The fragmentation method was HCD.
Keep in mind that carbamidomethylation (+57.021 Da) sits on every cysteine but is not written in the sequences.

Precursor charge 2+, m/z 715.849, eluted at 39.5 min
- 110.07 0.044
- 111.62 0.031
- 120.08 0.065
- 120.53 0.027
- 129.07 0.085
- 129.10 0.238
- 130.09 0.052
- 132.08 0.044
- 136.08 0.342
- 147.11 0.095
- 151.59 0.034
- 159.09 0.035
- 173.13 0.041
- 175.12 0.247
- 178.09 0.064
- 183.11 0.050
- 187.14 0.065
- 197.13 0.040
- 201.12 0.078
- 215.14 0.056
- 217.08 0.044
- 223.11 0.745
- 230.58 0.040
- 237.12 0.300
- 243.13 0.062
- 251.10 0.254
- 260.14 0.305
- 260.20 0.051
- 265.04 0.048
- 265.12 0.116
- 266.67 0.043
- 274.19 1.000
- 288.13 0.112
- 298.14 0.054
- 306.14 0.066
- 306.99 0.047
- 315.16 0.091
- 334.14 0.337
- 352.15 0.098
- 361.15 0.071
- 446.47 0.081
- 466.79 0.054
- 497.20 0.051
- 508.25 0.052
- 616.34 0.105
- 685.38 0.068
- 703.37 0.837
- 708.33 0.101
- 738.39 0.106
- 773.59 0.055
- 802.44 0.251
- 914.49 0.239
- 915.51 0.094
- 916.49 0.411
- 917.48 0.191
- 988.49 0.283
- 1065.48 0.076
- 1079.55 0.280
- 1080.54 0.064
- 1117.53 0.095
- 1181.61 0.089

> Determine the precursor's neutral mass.
The neutral mass is 1429.683 Da, from (m/z − 1.00728) × 2.

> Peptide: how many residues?
12 residues in total.

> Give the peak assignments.
y1 = 175.12; y2 = 274.19; y5 = 616.34; y6 = 703.37; y7 = 802.44; y8 = 916.49; y9 = 1079.55; b2 = 251.10; b3 = 352.15; b3-H2O = 334.14; b4-H2O = 497.20; a2 = 223.11; YT-CO internal = 237.12; YT internal = 265.12; SNL internal = 315.16; immonium Y = 136.08

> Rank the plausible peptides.
SYTYNVSNLDVR (99%)

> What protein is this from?
Histone-lysine N-methyltransferase 2D (KMT2D, O14686), residues 4893 to 4904.